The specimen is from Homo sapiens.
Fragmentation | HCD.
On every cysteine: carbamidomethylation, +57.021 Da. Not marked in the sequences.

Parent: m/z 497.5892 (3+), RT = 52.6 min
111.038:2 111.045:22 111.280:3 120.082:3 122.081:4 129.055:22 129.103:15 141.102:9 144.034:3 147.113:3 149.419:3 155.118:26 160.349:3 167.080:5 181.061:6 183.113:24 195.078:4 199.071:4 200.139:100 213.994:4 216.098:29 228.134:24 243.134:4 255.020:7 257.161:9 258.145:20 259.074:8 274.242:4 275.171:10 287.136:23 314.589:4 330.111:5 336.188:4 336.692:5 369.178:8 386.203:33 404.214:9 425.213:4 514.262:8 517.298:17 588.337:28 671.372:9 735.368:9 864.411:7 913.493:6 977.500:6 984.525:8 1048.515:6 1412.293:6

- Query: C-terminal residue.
  That is lysine (K).

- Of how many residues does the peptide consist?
  It has 13 residues.

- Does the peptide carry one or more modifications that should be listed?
  Yes, it has oxidation on M8.

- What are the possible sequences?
  NISQALEM[+15.9949]ALEQK, firm

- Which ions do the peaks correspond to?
  129.10 = y1-H2O, 147.11 = y1, 200.14 = a2, 216.10 = internal SQ, 228.13 = b2, 243.13 = internal LE, 257.16 = y2-H2O, 258.15 = y2-NH3, 275.17 = y2, 287.14 = internal SQA, 386.20 = y3-H2O, 404.21 = y3, 425.21 = b4-H2O, 514.26 = b5, 517.30 = y4, 588.34 = y5, 671.37 = y6-CH4SO, 735.37 = y6, 864.41 = y7, 913.49 = y8-CH4SO, 977.50 = y8

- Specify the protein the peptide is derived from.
  Integrin beta-1-binding protein 2 (ITGB1BP2, Q9UKP3), residues 117 to 129.